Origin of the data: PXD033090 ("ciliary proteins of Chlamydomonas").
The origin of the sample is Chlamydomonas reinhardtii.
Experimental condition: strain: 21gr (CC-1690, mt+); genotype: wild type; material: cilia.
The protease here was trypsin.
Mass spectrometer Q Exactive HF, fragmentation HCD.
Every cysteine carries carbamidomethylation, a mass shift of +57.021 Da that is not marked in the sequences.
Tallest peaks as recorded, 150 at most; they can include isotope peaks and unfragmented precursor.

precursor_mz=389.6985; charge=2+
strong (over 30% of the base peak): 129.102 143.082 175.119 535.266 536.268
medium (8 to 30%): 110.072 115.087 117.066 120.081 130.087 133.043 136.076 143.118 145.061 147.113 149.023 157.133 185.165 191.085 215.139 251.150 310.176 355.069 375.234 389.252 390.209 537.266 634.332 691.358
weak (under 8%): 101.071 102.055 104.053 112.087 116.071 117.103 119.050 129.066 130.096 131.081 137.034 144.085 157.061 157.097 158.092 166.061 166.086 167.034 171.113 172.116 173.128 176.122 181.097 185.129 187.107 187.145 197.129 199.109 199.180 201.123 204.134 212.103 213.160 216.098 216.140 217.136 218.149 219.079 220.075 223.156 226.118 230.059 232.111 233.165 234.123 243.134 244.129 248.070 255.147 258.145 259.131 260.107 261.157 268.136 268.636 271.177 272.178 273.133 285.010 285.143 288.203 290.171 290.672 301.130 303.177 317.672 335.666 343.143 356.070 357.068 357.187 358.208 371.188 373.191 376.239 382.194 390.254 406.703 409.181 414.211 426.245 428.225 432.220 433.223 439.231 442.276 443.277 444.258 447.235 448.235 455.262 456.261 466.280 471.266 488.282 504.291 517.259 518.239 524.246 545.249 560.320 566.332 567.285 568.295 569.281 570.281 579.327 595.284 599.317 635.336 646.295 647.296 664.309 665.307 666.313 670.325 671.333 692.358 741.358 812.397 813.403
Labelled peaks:
m/z 535.266: y4
m/z 175.119: y1
m/z 536.268: y4 13C
m/z 375.234: y3
m/z 145.061: b2
m/z 634.332: y5
m/z 117.066: a2
m/z 133.043: immonium C(cam)
m/z 691.358: y6
m/z 518.239: y4-NH3
m/z 158.092: y1-NH3
m/z 271.177: y2-NH3
m/z 288.203: y2
m/z 268.136: y4(2+)
m/z 635.336: y5 13C
m/z 376.239: y3 13C
m/z 244.129: b3
m/z 692.358: y6 13C
m/z 317.672: y5(2+)
m/z 226.118: b3-H2O
m/z 176.122: y1 13C
m/z 112.087: immonium R-NH3
m/z 358.208: y3-NH3
m/z 268.636: y4(2+) 13C
m/z 517.259: y4-H2O
m/z 272.178: y2-NH3 13C
m/z 259.131: y4-H2O(2+)
Top candidate: SGVCSLR (0.99)
Mods: only the fixed ones; Error: +2.7 ppm; Matched intensity: 35%; Cleavages seen: 6 of 6